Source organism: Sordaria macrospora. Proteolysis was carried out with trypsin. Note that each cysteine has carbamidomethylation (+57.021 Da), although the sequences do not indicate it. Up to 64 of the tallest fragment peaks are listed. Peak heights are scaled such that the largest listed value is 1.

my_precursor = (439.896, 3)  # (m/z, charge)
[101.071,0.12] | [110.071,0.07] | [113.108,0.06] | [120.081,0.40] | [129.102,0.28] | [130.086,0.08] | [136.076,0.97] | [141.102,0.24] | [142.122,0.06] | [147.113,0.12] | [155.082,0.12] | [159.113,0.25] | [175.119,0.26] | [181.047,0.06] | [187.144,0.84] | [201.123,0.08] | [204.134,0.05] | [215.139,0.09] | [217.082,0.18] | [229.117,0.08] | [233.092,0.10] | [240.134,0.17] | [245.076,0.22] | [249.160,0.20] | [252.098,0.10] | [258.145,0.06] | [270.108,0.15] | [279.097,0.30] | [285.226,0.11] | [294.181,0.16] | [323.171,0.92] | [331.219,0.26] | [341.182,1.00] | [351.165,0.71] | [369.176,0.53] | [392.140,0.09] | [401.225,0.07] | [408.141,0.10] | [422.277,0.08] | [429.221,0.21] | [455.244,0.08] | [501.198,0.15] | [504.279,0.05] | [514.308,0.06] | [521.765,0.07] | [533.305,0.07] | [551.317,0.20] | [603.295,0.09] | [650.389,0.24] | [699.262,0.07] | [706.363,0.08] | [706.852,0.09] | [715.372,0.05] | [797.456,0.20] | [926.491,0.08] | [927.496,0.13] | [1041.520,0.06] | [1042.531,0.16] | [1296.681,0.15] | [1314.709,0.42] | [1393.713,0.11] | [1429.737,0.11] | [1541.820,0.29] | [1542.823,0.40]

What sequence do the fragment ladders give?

The precursor's neutral mass is 1316.666 Da, given m/z 439.896 and charge 3+.

From a start of water plus a proton (19.018), the y ions read from the C-terminal end:
y1 147.113: +128.095 = K
y2 294.181: +147.068 = F
y3 422.277: +128.096 = K
y4 551.317: +129.040 = E
y5 650.389: +99.072 = V
y6 797.456: +147.067 = F
y7 926.491: +129.035 = E
y8 1041.520: +115.029 = D
From the final y ion to the full peptide (MH+): 276.15 = maybe L/I + Y; order not shown

What the steps support is <276.15>DEFVEKFK; they leave the rest open.

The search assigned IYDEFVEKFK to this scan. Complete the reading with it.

The gap of 276.15 is IY, calculated 276.147.
The whole peptide comes to 1316.665 Da, against 1316.666 measured.

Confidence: very high
Annotated peaks: y1 = 147.11, y2 = 294.18, y3 = 422.28, y4 = 551.32, y5 = 650.39, y6 = 797.46, y7 = 926.49, y8 = 1041.52, y1-H2O = 129.10, y1-NH3 = 130.09, y4-H2O = 533.31, y7-NH3 2+ = 455.24, a2 = 249.16, int. YDE = 408.14, int. FVEK = 504.28, F immonium = 120.08, Y immonium = 136.08